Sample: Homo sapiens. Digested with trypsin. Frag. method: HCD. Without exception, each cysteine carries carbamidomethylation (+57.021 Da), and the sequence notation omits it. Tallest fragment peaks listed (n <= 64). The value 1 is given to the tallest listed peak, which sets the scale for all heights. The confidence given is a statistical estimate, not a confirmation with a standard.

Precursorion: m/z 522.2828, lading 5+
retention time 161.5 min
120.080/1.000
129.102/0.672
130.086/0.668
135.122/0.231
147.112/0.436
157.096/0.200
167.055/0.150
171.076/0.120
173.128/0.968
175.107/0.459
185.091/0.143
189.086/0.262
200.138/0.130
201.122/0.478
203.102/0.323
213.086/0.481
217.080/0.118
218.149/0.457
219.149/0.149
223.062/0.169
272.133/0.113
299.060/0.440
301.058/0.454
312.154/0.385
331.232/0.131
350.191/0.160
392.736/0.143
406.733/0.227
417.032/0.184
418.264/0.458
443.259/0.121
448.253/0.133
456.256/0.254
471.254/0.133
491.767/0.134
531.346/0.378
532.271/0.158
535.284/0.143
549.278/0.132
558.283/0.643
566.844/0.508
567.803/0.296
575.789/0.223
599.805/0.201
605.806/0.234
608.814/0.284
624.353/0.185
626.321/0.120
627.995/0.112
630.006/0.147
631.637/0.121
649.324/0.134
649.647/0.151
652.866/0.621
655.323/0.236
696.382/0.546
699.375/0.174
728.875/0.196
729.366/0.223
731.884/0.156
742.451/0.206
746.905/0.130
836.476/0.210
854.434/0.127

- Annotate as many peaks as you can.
  147.112: y(1) | 218.149: y(2) | 331.232: y(3) | 418.264: y(4) | 531.346: y(5) | 566.844: y(10)^2 | 624.353: y(11)^2 | 652.866: y(12)^2 | 696.382: y(13)^2 | 746.905: y(14)^2 | 272.133: b(2) | 456.256: b(4) | 699.375: b(6) | 350.191: b(6)^2 | 406.733: b(7)^2 | 558.283: b(10)^2 | 608.814: b(11)^2 | 631.637: b(17)^3 | 655.323: b(18)^3 | 129.102: y(1)-H2O | 130.086: y(1)-NH3 | 200.138: y(2)-H2O | 201.122: y(2)-NH3 | 448.253: b(8)-H2O^2 | 491.767: b(9)-H2O^2 | 549.278: b(10)-H2O^2 | 599.805: b(11)-H2O^2 | 171.076: internal-TS-H2O | 189.086: internal-TS | 217.080: internal-DT | 120.080: immonium F

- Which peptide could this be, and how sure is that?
  RDLAKDITSDTSGDFRNALLSLAK (confidence 99%)

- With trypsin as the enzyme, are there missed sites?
  Missed sites: 3, after R1, K5 and R16.

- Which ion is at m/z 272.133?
  Ion: b(2). m/z: 272.133. Corresponds to the first 2 residues (RD), charge 1+.